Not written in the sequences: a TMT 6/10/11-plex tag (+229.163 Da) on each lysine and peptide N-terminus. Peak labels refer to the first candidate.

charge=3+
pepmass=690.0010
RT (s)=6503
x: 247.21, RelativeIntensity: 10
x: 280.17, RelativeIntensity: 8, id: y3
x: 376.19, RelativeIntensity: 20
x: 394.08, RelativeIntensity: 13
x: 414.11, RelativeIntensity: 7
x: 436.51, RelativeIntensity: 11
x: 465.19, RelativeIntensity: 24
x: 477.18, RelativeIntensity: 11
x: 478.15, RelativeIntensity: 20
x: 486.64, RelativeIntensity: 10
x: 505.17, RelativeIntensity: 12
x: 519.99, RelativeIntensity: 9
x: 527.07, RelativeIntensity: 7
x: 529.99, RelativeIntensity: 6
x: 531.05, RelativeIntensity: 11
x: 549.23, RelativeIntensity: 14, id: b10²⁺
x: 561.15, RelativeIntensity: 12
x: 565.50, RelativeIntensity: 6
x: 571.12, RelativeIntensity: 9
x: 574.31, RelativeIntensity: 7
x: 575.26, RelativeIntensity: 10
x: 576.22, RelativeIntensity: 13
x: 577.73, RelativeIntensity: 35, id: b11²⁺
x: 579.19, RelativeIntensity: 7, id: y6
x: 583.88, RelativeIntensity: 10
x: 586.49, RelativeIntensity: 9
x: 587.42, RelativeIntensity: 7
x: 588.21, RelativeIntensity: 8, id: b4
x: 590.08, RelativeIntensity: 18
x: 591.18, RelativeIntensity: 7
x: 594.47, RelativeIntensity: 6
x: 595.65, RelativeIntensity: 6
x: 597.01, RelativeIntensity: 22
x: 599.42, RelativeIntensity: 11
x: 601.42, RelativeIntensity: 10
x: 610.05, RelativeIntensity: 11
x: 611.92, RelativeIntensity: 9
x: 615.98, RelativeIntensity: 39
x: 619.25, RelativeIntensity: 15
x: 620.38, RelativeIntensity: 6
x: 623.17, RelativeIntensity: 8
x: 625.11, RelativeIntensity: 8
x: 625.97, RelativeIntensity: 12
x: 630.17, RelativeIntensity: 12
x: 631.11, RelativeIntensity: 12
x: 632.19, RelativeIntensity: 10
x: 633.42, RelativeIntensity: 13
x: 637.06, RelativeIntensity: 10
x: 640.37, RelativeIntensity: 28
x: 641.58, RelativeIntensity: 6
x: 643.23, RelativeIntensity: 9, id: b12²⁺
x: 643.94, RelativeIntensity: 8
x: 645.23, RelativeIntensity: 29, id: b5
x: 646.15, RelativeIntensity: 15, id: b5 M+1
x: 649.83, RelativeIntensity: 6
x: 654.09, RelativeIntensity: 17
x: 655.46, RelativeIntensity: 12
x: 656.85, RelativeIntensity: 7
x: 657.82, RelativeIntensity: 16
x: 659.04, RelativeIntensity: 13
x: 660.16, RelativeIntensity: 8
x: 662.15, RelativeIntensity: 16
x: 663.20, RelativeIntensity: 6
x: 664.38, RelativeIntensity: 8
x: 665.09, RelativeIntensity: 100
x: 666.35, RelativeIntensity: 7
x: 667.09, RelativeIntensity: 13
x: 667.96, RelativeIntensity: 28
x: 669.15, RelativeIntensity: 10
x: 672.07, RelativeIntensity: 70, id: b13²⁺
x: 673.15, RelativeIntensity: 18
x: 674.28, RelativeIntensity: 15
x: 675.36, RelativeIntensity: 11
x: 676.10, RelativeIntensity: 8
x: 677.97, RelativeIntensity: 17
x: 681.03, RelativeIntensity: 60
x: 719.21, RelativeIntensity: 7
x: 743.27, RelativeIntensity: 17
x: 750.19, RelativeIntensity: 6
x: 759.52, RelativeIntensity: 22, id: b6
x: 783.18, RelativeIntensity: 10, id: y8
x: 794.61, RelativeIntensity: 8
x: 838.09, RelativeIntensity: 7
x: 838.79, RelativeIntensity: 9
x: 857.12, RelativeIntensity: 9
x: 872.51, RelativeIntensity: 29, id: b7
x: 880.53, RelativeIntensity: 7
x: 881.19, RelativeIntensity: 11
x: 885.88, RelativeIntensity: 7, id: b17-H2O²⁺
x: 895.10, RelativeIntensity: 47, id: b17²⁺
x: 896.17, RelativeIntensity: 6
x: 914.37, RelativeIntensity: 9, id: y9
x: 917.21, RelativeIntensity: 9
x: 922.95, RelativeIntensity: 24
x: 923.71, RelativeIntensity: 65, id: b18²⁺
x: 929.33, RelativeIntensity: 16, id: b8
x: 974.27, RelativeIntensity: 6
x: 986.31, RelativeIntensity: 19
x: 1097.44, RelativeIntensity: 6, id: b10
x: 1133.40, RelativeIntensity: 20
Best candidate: GIGMGNIGPAGMGM(+15.99)EGIGFG
Reliability: 85%
Lower-ranked matches: none found
PTMs: oxidation on M14 | Share of listed intensity explained: 27% | Backbone bonds with an ion: 12 of 19 | Source protein: Heterogeneous nuclear ribonucleoprotein M (HNRNPM, P52272) | Observed mass: 2066.981 Da | Residues the ladder does not order: G1-M4, P9-A10, E15-I17, F19-G20

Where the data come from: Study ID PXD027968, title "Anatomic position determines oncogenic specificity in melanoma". The sample was obtained from Homo sapiens. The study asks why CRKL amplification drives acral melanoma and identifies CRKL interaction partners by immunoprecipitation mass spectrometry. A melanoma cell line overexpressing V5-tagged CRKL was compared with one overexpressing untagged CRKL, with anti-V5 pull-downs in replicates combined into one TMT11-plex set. Experimental condition: strain: WM3918; material: melanoma cells; genotype: CRKL overexpression; extract: anti-V5 immunoprecipitation; multiplexed groups: V5-tagged CRKL bait (6 replicates) and untagged CRKL control (5 replicates). The protease here was trypsin. Setup: Orbitrap Fusion Lumos, CID. Fragment m/z values are accurate only to about 0.5.